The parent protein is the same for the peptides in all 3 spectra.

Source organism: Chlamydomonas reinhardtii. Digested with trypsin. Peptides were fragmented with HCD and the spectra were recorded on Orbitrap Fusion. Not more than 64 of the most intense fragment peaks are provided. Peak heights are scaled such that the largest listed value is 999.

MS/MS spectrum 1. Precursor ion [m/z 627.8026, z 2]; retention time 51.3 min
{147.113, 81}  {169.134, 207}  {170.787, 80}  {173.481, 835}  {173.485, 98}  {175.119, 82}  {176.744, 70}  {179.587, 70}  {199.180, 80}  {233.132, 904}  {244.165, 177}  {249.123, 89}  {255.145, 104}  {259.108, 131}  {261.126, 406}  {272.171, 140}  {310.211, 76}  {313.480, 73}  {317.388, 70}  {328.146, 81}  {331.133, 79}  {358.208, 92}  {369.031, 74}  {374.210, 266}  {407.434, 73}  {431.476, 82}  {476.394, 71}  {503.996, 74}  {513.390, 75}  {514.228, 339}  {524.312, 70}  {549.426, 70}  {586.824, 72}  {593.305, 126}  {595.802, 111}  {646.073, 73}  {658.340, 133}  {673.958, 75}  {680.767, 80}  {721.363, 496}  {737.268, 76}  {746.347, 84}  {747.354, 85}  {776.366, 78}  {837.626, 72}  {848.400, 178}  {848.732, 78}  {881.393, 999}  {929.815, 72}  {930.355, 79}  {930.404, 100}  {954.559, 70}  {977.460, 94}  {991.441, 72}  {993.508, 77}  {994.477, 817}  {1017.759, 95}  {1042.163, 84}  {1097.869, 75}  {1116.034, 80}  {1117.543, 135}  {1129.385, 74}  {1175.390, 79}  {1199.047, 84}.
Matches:
1) M(+15.99)IIC(+57.02)GASAYPR (0.99)
Explained peaks:
175.119	y1
233.132	a2
255.145	y2-NH3
261.126	b2
272.171	y2
310.211	b3-CH4SO
374.210	b3
593.305	y5
595.802	precursor-CH4SO++
721.363	y7
881.393	y8
994.477	y9

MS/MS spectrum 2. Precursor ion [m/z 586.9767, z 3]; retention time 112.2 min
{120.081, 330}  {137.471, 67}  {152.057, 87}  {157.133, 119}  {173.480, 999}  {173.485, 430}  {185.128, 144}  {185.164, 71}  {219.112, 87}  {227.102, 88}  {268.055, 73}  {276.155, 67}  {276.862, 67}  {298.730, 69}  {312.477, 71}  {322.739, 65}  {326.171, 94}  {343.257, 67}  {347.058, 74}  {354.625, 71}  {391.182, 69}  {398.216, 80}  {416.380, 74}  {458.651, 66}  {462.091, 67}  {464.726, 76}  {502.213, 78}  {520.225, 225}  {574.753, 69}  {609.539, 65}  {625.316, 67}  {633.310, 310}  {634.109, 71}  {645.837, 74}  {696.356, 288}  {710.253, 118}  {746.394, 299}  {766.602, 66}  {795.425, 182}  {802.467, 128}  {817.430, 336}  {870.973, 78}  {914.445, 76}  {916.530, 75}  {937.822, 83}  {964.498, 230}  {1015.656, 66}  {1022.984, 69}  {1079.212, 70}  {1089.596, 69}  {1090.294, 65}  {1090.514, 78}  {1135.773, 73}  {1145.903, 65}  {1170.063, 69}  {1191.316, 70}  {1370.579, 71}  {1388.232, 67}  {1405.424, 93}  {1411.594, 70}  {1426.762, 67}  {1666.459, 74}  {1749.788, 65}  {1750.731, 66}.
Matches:
1) LAVADPEVFALIEDEK (0.99)
Explained peaks:
120.081	immonium F
157.133	a2
185.128	b2
276.155	y2
326.171	internal PEV
391.182	y3
502.213	y4-H2O
520.225	y4
633.310	y5
696.356	b7
746.394	y6
795.425	b8
817.430	y7
964.498	y8

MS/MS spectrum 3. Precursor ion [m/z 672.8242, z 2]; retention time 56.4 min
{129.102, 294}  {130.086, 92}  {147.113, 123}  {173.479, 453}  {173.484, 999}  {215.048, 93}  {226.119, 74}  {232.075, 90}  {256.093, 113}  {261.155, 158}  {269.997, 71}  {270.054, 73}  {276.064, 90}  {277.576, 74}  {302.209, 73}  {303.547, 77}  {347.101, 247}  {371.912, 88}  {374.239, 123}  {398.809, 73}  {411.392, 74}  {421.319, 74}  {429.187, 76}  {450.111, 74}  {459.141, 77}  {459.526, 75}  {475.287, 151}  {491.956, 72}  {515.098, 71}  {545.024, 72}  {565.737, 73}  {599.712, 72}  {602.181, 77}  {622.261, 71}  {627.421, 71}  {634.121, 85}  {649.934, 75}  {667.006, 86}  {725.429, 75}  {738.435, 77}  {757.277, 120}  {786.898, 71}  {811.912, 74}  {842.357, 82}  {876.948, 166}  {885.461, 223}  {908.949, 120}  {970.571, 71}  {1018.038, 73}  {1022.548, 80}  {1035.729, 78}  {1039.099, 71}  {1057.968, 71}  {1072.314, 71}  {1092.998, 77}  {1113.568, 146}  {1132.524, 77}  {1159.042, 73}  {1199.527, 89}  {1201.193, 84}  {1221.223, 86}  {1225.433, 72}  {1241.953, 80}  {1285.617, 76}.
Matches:
1) AC(+57.02)DLC(+57.02)HITLNK (0.99)
Explained peaks:
129.102	y1-H2O
130.086	y1-NH3
147.113	y1
232.075	b2
261.155	y2
347.101	b3
374.239	y3
475.287	y4
725.429	y6
757.277	b6
885.461	y7
1113.568	y9

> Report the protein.
Serine hydroxymethyltransferase (CHLRE_06g293950v5, A0A2K3DQH9).

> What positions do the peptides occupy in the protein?
LAVADPEVFALIEDEK (28-43), MIICGASAYPR (199-209), ACDLCHITLNK (381-391).

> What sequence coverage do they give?
8% of the protein: 38 of 488 residues.